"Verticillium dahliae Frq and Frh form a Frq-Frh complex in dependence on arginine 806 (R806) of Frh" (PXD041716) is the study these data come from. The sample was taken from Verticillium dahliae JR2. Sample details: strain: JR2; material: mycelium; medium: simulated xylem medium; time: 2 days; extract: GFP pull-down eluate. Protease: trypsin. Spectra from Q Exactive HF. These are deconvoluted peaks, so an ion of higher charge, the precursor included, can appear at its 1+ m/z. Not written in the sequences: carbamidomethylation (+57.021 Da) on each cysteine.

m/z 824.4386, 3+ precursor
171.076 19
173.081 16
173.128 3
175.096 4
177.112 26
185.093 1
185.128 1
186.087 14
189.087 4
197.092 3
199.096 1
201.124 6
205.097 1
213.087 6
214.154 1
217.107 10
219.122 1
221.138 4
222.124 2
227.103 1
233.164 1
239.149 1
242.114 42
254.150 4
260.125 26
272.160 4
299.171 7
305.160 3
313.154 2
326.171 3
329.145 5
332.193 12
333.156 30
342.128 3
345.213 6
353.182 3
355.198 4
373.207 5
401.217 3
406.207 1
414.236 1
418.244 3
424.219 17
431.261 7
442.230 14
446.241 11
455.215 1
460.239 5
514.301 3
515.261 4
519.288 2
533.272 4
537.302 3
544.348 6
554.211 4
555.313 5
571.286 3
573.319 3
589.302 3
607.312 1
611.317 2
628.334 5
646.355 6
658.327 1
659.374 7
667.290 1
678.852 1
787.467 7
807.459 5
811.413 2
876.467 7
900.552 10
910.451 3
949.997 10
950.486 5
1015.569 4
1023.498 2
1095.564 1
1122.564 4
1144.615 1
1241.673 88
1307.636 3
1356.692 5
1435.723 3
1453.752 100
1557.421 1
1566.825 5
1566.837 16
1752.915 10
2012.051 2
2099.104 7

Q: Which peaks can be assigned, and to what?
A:
| m/z | ion |
|---|---|
| 332.193 | y3 |
| 431.261 | y4 |
| 544.348 | y5 |
| 659.374 | y6 |
| 787.467 | y7 |
| 900.552 | y8 |
| 1015.569 | y9 |
| 1144.615 | y10 |
| 1241.673 | y11 |
| 1356.692 | y12 |
| 678.852 | y12 2+ |
| 1453.752 | y13 |
| 1566.837 | y14 |
| 876.467 | y16 2+ |
| 949.997 | y17 2+ |
| 2012.051 | y18 |
| 2099.104 | y19 |
| 189.087 | b2 |
| 260.125 | b3 |
| 373.207 | b4 |
| 460.239 | b5 |
| 573.319 | b6 |
| 414.236 | y4-NH3 |
| 171.076 | b2-H2O |
| 242.114 | b3-H2O |
| 355.198 | b4-H2O |
| 442.230 | b5-H2O |
| 555.313 | b6-H2O |
| 345.213 | a4 |
| 173.128 | IS-CO internal |
| 185.093 | PD-CO internal |
| 185.128 | AI internal |
| 186.087 | GQ internal |
| 201.124 | IS internal |
| 205.097 | FG internal |
| 213.087 | PD internal |
| 227.103 | PE internal |
| 254.150 | AIS-H2O internal |
| 272.160 | AIS internal |
| 299.171 | GQL internal |
| 326.171 | LPD internal |
| 333.156 | FGQ internal |
| 342.128 | DPE internal |
| 446.241 | LFGQ internal |
| 455.215 | PEDI internal |
| 554.211 | PDPED internal |
| 667.290 | PDPEDI internal |

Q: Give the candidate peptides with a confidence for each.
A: STAISLFGQLPDPEDIKDIVGQK (confident, 99%)

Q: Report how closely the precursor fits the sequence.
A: Since the calculated m/z is 824.4391, the error works out to -0.6 ppm.

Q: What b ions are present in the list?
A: b2, b3, b4, b5 and b6.